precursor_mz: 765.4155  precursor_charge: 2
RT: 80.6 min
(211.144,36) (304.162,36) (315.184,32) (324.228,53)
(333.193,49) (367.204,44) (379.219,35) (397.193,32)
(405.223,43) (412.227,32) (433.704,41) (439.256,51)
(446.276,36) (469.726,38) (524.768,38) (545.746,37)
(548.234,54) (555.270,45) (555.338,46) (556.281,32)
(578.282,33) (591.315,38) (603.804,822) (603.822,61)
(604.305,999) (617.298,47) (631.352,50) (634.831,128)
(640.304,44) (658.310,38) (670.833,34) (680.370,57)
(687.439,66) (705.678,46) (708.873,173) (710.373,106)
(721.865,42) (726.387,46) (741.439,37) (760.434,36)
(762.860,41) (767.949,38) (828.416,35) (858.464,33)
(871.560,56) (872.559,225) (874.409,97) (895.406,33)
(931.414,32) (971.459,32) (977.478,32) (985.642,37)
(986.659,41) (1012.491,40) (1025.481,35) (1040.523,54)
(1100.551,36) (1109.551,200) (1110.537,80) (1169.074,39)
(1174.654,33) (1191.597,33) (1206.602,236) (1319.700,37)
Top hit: LPLPPGC[Carbamidomethyl]FTTLWK
Match probability: 0.99
Mass error: +3.4 ppm
Intensity explained: 54%
Cleavages seen: 7 of 12
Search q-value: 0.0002
Measured neutral mass: 1528.816 Da
Order not fixed by the main ion series: G6-T10, W12-K13
Ions assigned:
- b2+, 211.144
- y2-H2O+, 315.184
- b3+, 324.228
- y2+, 333.193
- y3+, 446.276
- y7-NH3++, 469.726
- y9++, 555.270
- y10++, 603.804
- y10++ iso1, 604.305
- y5-NH3+, 631.352
- y12++, 708.873
- y8+, 1012.491
- y9+, 1109.551
- y10+, 1206.602
- y11+, 1319.700

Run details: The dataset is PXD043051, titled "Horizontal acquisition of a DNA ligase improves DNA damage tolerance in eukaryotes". The sample is from Adineta vaga. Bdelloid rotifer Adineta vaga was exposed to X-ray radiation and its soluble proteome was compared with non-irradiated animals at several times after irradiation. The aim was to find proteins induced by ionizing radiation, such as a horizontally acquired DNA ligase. Conditions of this sample: material: whole animal soluble protein extract. The peptides come from proteins digested with trypsin. The measurements were made on timsTOF Pro.